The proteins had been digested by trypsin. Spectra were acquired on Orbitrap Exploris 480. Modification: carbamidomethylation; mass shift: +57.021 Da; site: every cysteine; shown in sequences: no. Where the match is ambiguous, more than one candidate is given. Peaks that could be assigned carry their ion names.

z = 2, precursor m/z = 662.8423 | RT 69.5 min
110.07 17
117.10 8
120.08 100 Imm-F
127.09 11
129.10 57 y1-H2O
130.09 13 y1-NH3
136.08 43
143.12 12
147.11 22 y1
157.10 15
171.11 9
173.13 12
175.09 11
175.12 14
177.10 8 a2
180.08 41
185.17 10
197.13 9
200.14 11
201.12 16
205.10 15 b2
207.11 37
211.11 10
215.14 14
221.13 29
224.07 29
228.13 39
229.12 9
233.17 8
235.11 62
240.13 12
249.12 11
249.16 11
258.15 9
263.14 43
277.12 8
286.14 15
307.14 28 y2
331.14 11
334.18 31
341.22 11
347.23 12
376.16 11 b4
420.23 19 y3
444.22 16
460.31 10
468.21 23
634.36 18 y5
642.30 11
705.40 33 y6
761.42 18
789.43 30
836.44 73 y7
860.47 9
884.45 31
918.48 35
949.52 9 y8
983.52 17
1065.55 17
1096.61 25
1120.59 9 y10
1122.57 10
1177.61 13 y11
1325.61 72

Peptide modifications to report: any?
None to report.

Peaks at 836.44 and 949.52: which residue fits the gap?
The match is leucine or isoleucine (L/I): gap 113.08, residue mass 113.08.

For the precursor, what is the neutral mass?
In daltons, 1323.670, from (m/z − 1.00728) × 2.

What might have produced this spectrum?
FGGNIMATILCK
Estimated confidence: 99%
Next best: none close

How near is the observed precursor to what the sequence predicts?
The expected m/z is 662.8412, making the error +1.6 ppm.

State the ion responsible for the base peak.
mz=120.08; ion=Imm-F; description=the immonium ion of phenylalanine